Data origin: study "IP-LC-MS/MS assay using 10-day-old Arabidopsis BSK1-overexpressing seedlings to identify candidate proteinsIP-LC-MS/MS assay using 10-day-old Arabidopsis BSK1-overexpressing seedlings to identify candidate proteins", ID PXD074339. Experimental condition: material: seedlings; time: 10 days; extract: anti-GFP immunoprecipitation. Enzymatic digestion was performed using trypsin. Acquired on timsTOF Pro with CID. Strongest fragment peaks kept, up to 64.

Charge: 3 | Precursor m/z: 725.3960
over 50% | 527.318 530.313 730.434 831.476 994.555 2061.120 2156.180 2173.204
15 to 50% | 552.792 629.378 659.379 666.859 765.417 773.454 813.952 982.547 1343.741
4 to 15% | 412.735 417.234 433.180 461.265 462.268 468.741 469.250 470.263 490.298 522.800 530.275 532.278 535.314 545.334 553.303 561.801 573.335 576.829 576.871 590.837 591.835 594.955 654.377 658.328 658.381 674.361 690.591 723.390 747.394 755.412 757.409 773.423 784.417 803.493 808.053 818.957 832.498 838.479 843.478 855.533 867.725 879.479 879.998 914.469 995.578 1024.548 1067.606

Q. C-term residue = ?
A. Arginine (R).

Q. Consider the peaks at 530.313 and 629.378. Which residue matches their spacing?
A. Between the peaks lies a gap of 99.065, matching valine (V), for which the residue mass is 99.068.

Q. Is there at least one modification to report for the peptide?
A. None.

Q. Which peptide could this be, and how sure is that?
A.
#1 LPVTKDPSTLQYTTVINQR - secure

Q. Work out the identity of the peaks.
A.
b9-18^2 461.265
b9^2 470.263
y4 530.313
y9-18^2 552.792
y9^2 561.801
b11^2 590.837
y5 629.378
b6 654.377
y6 730.434
b14^2 773.423
b15-18^2 813.952
y7 831.476
b8 838.479
b16^2 879.479
y17^2 982.547
y8 994.555
b12 1343.741
y18 2061.120

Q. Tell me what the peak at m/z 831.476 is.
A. m/z 831.476 = y7; the last 7 residues (TTVINQR), charge 1+.

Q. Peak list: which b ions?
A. b6, b8, b9, b11, b12, b14 and b16.